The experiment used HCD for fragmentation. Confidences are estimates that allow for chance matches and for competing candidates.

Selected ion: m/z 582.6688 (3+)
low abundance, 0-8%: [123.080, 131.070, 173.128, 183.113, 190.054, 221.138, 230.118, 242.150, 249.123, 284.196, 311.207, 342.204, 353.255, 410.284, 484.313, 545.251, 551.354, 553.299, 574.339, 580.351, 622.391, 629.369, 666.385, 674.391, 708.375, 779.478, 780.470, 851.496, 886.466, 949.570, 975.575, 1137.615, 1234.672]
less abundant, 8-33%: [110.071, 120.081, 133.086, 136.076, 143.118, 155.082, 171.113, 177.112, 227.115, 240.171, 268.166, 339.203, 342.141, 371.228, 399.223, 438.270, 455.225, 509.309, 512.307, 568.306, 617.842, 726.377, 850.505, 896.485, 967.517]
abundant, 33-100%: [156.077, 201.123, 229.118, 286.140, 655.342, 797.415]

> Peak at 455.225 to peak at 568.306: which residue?
Delta = 113.081; match: leucine or isoleucine (L/I) (residue mass 113.084).

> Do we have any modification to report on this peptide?
No, nothing to report.

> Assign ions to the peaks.
110.071  immonium H
143.118  LG-CO internal
155.082  PG internal
156.077  y1
171.113  LG internal
201.123  a2
227.115  y2
229.118  b2
242.150  GIA internal
268.166  LPG internal
284.196  LGL internal
286.140  b3
339.203  PGIA internal
342.141  y3
342.204  LID internal
371.228  a4
399.223  b4
438.270  PGIAV internal
455.225  y4
484.313  a5
509.309  PGIAVA internal
512.307  b5
568.306  y5
617.842  y13(2+)
655.342  y6
666.385  b7
674.391  y14(2+)
708.375  y7-H2O
726.377  y7
797.415  y8
850.505  b9
896.485  y9
949.570  b10
967.517  y10
1137.615  y12
1234.672  y13

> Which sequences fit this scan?
DLGLLPGIAVAASLIDAH, probability 0.99